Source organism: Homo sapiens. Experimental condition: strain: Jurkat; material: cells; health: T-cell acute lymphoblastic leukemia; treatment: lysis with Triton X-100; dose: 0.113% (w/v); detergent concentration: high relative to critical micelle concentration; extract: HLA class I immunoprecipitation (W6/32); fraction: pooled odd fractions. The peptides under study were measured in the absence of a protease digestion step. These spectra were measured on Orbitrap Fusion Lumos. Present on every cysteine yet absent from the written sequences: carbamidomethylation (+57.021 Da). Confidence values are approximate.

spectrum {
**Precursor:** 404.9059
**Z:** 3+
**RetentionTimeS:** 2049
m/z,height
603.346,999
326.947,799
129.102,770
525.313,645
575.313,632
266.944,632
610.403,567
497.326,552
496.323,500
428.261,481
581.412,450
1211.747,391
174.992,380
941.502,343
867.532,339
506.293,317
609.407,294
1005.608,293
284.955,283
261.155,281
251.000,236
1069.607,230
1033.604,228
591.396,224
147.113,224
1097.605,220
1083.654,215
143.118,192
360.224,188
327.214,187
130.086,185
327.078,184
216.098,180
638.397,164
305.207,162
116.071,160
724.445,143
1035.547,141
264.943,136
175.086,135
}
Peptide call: AVRTPLSQVNK
Conf.: 99%
Chemical formula: C52H93N17O16
Share of listed intensity explained: 33%
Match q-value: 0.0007
From protein: Citron Rho-interacting kinase (CIT, O14578)
Position in protein: 2010-2020
Organism: Homo sapiens
Residues whose order the peaks leave open: A1-R3, S7-Q8
Labelled peaks:
m/z 129.102: y1-H2O
m/z 130.086: y1-NH3
m/z 143.118: a2
m/z 147.113: y1
m/z 261.155: y2
m/z 327.214: b3
m/z 360.224: y3
m/z 428.261: b4
m/z 525.313: b5
m/z 575.313: y5
m/z 610.403: a6
m/z 638.397: b6